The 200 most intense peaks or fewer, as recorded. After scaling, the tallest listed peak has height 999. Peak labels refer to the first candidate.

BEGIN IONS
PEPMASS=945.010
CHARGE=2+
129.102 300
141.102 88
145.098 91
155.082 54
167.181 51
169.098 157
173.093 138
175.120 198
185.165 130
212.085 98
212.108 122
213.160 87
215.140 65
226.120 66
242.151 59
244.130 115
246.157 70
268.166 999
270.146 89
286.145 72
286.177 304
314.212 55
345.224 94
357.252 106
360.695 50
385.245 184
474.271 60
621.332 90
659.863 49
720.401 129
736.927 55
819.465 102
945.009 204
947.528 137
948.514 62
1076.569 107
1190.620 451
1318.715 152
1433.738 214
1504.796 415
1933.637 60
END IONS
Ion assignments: 175.120 (y1 +R); 246.157 (y2 +A); 345.224 (y3 +V); 474.271 (y4 +E); 621.332 (y5 +F); 720.401 (y6 +V); 819.465 (y7 +V); 947.528 (y8 +Q); 1076.569 (y9 +E); 1190.620 (y10 +N); 1318.715 (y11 +K); 659.863 (y11^2+); 1433.738 (y12 +D); 1504.796 (y13 +A); 173.093 (b2 +AT); 286.177 (b3 +L); 385.245 (b4 +V); 155.082 (b2-H2O); 268.166 (b3-H2O); 145.098 (a2); 357.252 (a4); 945.009 (parent^2+); 185.165 (int LV-CO); 213.160 (int LV); 215.140 (int TL); 244.130 (int DK)
Potential peptides:
1. ATLVADKNEQVVFEVAR | 99%
Modifications: none | Molecular formula: C83H137N23O27 | Calculated monoisotopic mass: 1888.0054 Da | Matched intensity: 77% | Cleavages seen: 15 of 16 | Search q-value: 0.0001 | Measured neutral mass: 1888.005 Da | Residues the ladder does not order: A1-T2

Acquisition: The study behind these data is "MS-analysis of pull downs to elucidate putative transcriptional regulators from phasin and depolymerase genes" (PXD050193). Sample species: Cupriavidus necator H16. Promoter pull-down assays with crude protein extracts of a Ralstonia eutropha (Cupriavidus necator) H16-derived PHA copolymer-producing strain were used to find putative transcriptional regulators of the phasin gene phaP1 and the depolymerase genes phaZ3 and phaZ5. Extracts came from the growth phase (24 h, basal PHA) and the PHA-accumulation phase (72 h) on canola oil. enzyme=trypsin. MS instrument: Q Exactive HF. Fragment peaks have been charge-reduced to 1+ wherever their charge could be determined.